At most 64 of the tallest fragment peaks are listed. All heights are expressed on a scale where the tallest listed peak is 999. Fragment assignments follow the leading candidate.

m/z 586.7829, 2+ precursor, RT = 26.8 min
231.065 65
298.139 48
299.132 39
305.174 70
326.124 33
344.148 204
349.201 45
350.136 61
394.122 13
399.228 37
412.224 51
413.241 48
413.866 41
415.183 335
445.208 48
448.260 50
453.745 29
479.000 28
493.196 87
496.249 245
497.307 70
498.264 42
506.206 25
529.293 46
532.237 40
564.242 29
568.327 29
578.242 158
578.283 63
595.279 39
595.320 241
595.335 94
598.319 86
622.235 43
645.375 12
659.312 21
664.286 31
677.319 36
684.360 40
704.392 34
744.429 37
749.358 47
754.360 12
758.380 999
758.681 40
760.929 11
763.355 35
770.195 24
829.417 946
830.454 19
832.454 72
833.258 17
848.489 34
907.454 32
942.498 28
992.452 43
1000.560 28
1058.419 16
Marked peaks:
- 496.249: y_4
- 595.320: y_5
- 758.380: y_6
- 829.417: y_7
- 942.498: y_8
- 231.065: b_2
- 344.148: b_3
- 415.183: b_4
- 578.242: b_5
- 677.319: b_6
- 578.283: y_5-NH3
- 659.312: b_6-H2O
Plausible peptides: {"DDIAYVYASR": 0.99}
Mods: none
Chemical formula: C52H77N13O18
Calculated mass: 1171.5510 Da
Precursor error: +0.3 ppm
Bonds covered: 5 of 9
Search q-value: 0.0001
Protein: TonB-dependent receptor (CCNA_01203, A0A0H3C6R8)
Precursor neutral mass: 1171.551 Da
Order not fixed by the main ion series: Y7-R10

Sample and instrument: The biological material was derived from Caulobacter vibrioides NA1000. Conditions of this sample: strain: NA1000; medium: PYE. Peptides were produced with trypsin as the protease. Acquired on timsTOF Pro.